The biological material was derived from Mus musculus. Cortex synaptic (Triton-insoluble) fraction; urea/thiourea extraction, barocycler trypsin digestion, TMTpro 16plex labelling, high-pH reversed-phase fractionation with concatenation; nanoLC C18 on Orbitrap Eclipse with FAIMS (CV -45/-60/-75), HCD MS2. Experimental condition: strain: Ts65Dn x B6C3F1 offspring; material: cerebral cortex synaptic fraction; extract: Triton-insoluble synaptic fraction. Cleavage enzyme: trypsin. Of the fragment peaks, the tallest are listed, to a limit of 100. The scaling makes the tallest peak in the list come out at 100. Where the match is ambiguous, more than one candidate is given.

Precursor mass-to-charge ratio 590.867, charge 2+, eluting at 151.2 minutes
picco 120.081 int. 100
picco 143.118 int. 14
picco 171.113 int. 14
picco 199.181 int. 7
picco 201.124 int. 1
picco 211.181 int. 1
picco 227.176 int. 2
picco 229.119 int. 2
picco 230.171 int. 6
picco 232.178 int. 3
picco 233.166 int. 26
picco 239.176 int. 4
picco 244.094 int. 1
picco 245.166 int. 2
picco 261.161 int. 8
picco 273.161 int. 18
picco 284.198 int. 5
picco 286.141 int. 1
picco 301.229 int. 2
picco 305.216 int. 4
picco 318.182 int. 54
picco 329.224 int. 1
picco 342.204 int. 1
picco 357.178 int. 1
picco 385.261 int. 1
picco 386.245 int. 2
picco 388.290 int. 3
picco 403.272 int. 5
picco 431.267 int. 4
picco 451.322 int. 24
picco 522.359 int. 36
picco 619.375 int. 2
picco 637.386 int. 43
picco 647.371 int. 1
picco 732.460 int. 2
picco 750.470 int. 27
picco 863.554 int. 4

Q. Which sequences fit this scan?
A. GLFIIDAK(+304.21)
Confidence: 99%

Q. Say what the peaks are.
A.
* 120.081 = imm F
* 318.182 = b3
* 637.386 = y3
* 522.359 = y2
* 750.470 = y4
* 233.166 = internal-LF-CO
* 451.322 = y1
* 143.118 = a2
* 171.113 = b2
* 261.161 = internal-LF
* 199.181 = internal-II-CO
* 403.272 = a4
* 305.216 = cleaved tag
* 863.554 = y5
* 431.267 = b4
* 619.375 = y3-H2O
* 229.119 = internal-ID
* 227.176 = internal-II
* 732.460 = y4-H2O
* 342.204 = internal-IID
* 201.124 = internal-ID-CO

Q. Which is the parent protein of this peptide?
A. Peroxiredoxin-2 (Prdx2, Q61171), residues 128 to 135.

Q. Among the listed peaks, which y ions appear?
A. y1, y2, y3, y4 and y5.

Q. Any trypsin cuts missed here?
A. No missed cleavages.